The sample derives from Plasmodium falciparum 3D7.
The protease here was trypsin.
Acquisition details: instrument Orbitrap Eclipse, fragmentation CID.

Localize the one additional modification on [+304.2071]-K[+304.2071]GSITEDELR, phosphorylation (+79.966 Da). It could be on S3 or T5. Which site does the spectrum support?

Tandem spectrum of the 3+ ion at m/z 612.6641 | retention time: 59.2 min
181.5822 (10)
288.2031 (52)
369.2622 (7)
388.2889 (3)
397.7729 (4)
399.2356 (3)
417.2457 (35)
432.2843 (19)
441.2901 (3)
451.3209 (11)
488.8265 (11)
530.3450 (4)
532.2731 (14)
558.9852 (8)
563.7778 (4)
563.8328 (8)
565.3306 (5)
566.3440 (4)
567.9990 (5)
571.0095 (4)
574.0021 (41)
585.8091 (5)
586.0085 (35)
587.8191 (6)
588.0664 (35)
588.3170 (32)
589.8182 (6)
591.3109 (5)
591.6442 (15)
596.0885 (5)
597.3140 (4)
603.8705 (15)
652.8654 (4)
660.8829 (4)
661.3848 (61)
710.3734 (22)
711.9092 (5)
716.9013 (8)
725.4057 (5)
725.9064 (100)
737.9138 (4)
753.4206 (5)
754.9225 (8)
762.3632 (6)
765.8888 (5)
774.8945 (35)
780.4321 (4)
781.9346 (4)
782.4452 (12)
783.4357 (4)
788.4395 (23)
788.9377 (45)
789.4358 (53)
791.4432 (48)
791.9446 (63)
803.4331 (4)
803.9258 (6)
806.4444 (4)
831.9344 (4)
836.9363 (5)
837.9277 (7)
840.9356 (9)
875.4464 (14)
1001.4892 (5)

S3 carries the modification: [+304.2071]-K[+304.2071]GS[+79.9663]ITEDELR. Judged by y6 at 762.3632 and y7 at 875.4464, the fit is to S3 and not to T5.

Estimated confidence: 99%
Explained peaks:
288.20  y2
417.25  y3
532.27  y4
762.36  y6
875.45  y7
369.26  b1 2+
397.77  b2 2+
652.87  b6 2+
710.37  b7 2+
774.89  b8 2+
399.24  y3-H2O
1001.49  y9-H3PO4
432.28  b3-H3PO4 2+
488.83  b4-H3PO4 2+
603.87  b6-H3PO4 2+
661.38  b7-H3PO4 2+
725.91  b8-H3PO4 2+
765.89  b8-H2O 2+
782.45  b9-H3PO4 2+